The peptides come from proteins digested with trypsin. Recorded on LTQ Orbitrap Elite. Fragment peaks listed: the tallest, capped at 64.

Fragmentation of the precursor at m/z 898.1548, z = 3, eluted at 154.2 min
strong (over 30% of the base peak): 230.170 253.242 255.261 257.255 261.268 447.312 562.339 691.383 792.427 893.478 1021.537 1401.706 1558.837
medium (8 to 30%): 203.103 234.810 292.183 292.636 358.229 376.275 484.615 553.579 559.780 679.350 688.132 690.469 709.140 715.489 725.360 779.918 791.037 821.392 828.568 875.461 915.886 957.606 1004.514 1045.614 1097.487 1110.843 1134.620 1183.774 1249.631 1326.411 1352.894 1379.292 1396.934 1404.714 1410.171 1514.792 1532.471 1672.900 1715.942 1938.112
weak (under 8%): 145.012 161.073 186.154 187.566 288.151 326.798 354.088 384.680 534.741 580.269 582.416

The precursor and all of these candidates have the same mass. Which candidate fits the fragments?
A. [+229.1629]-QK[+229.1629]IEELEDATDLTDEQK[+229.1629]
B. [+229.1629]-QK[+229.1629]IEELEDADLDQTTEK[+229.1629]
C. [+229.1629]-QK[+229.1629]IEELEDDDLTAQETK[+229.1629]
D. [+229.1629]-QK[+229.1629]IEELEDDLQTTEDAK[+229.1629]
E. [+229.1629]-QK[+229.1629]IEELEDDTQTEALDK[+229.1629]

Option D. How many b and y ions does each candidate match? 6 for A, 6 for B, 9 for C, 14 for D and 9 for E.

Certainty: confident
Annotation: 230.170 is tag ion | 358.229 is b1 | 376.275 is y1 | 447.312 is y2 | 562.339 is y3 | 691.383 is y4 | 715.489 is b2 | 779.918 is b9^2 | 792.427 is y5 | 828.568 is b3 | 875.461 is y6-H2O | 893.478 is y6 | 957.606 is b4 | 1004.514 is y7-NH3 | 1021.537 is y7 | 1134.620 is y8 | 1558.837 is b9